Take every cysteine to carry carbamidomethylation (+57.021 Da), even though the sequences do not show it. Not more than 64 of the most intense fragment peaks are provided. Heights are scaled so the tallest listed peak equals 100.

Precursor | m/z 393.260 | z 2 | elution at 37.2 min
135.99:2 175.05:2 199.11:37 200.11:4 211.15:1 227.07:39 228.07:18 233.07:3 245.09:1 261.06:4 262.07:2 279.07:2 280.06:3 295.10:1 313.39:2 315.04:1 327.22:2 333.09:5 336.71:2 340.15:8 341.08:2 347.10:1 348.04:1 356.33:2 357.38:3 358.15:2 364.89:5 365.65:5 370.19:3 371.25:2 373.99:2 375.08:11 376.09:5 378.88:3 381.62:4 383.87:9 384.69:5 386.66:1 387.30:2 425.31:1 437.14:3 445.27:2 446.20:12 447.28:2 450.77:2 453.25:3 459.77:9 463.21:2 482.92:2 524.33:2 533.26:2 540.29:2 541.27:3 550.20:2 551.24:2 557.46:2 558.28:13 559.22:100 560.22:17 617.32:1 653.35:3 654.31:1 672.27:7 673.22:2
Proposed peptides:
* LLLLADK - probable
PTMs: none
Molecular formula: C37H68N8O10
Matched intensity: 61%
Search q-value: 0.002
Stretches of unproven order: D6-K7
Fragment assignments:
199.11: a2
227.07: b2
280.06: y5 2+
333.09: y3
340.15: b3
383.87: precursor-H2O 2+
446.20: y4
447.28: y4 M+1
453.25: b4
524.33: b5
541.27: y5-H2O
559.22: y5
560.22: y5 M+1
672.27: y6
673.22: y6 M+1

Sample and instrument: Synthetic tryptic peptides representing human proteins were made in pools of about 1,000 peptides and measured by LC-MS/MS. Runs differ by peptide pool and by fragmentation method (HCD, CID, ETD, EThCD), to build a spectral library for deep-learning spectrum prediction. Synthetic tryptic peptide pools, 1 h LC gradient, Orbitrap Fusion Lumos, DDA with HCD, ion trap CID, ETD fragmentation methods. Conditions of this sample: run type: standard; material: synthetic tryptic peptide pool. Fragmentation mode: CID. Fragment tolerance: 0.5 m/z. Material: synthetic peptides.